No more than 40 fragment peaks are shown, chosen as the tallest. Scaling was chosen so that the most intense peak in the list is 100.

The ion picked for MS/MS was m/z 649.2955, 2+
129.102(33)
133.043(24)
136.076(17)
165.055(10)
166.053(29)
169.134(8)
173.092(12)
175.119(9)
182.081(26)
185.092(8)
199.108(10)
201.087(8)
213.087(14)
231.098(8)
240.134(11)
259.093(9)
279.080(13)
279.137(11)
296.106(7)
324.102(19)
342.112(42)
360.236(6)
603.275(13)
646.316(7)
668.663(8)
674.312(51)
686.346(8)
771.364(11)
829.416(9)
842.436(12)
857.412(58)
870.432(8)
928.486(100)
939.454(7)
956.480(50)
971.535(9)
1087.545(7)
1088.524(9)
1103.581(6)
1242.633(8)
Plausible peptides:
- ATVREENGVC[+57.0215]Y, probability 0.99
Elemental formula: C53H84N16O20S | Mass error: -0.3 ppm | Intensity explained: 52% | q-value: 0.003
Peak identities: 182.081 = y1, 342.112 = y2, 173.092 = b2, 686.346 = b6, 857.412 = b8, 956.480 = b9, 324.102 = y2-H2O, 939.454 = b9-NH3, 829.416 = a8, 928.486 = a9, 133.043 = C(cam) immonium, 136.076 = Y immonium

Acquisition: The sample under study is from Caenorhabditis elegans. Sample conditions: strain: syp-4::ha(ie29); gfp::cosa-1(meIs8); genotype: HA-tagged SYP-4, GFP-tagged COSA-1; material: meiotic nuclei from germline; time: young adult (48 hours after L1); medium: peptone-enriched nematode growth medium with E. coli OP50; treatment: bait: anti-HA antibody (SYP-4::HA); extract: anti-HA immunoprecipitation, in-gel digestion. The protease here was chymotrypsin.